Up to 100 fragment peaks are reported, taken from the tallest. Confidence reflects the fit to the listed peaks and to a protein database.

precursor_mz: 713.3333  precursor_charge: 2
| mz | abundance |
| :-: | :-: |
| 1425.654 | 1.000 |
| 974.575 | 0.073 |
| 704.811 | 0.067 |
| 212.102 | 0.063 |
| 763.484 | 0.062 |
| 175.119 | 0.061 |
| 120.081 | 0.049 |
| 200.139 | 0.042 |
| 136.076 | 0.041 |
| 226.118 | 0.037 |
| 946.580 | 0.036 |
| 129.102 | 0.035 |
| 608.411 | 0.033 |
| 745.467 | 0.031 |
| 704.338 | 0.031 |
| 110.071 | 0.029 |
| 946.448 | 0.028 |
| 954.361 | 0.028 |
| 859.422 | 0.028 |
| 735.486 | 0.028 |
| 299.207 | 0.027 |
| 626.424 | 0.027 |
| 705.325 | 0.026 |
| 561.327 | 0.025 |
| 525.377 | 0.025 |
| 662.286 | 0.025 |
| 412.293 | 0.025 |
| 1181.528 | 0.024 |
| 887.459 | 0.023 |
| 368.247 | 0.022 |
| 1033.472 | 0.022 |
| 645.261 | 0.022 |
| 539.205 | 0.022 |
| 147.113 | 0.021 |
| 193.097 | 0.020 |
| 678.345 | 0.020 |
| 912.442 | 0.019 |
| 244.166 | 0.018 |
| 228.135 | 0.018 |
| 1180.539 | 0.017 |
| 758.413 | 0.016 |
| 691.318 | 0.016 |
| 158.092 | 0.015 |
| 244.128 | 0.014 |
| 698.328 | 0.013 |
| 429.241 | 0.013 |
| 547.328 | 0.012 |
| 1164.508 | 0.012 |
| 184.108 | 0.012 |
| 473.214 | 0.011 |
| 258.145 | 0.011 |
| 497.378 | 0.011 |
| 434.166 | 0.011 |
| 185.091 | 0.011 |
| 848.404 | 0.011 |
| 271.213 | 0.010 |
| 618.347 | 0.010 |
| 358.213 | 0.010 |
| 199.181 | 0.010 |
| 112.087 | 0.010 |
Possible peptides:
- NLSSDEATNPISR with a sodium ion in place of a proton (+21.982 Da); the site is not settled | 60%
- something else | 40%
Observed mass: 1424.652 Da
Ion assignments: 1425.654 is prec, 704.811 is prec-NH3++, 175.119 is y(1), 200.139 is a(2), 954.361 is b(9), 887.459 is y(8), 539.205 is b(5), 228.135 is b(2), 758.413 is y(7), 158.092 is y(1)-NH3, 1164.508 is b(11), 358.213 is y(3)-NH3, 112.087 is imm(R-NH3)

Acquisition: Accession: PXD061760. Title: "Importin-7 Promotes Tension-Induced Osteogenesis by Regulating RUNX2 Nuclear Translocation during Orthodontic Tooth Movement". Material from Rattus norvegicus was analysed. Sample conditions: material: bone marrow mesenchymal stem cells (lysate); pull-down: IgG control; extract: immunoprecipitate. Peptides were generated by digestion with trypsin. The spectra were recorded on Q Exactive. Peaks come from MaxQuant's processed lists, in which most multiply charged fragments are given as 1+.